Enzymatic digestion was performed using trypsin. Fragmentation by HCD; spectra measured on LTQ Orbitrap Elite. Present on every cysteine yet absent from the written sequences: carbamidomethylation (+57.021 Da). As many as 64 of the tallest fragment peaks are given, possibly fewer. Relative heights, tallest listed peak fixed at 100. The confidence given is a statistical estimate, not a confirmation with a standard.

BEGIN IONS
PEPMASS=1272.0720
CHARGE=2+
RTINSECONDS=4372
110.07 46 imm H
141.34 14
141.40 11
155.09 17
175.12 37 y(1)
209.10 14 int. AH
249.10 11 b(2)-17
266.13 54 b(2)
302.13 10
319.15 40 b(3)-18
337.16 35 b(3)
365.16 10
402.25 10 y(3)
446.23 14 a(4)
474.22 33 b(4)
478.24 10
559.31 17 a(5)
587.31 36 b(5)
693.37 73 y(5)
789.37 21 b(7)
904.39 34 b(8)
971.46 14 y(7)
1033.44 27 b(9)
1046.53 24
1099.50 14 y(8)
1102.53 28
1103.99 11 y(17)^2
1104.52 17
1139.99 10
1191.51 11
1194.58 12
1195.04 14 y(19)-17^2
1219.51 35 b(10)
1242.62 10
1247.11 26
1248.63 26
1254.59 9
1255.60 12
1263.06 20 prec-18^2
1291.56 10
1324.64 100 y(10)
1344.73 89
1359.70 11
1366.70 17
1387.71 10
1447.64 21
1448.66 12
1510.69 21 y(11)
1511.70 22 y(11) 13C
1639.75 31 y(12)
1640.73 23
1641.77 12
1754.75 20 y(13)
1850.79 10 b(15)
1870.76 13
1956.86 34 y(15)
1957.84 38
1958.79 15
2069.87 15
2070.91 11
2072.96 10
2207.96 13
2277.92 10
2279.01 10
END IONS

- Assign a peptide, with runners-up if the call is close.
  {"HQAHLSDDEWPQQYDYQNIR": "confident"}

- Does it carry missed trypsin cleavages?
  None present.

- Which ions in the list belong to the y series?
  y1, y3, y5, y7, y8, y10, y11, y12, y13, y15 and y17.

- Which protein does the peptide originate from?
  Cytochrome c oxidase subunit (COX13, Q5ALV9), residues 89 to 108.